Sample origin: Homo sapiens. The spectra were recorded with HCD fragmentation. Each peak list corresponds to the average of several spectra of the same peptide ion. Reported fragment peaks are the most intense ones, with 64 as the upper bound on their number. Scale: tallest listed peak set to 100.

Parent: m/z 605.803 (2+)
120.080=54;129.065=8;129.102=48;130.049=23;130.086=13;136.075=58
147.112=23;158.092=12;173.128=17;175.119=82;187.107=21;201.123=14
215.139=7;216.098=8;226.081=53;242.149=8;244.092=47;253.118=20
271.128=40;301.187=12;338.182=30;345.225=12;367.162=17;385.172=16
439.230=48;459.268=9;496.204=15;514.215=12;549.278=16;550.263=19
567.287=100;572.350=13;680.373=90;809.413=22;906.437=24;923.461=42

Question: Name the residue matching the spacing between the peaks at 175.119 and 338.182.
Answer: The difference is 163.063, which corresponds to tyrosine (Y), residue mass 163.063.

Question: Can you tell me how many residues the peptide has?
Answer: Residue count: 10.

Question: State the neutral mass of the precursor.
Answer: The expression (m/z − 1.00728) × 2 evaluates to 1209.591 Da.

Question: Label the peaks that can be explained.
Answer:
ion	m/z
internal AG	129.065
immonium Y	136.075
y1-NH3	158.092
y1	175.119
internal QD-CO	216.098
internal LAG	242.149
internal QD	244.092
y2	338.182
y3	439.230
y5-H2O	549.278
y5-NH3	550.263
y5	567.287
y6	680.373
y8-NH3	906.437
y8	923.461

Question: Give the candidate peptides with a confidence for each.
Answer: MRQDLAGTYR
Certainty: confident, 99%

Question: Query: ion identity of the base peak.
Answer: m/z 567.287: y5, the last 5 residues (AGTYR), charge 1+.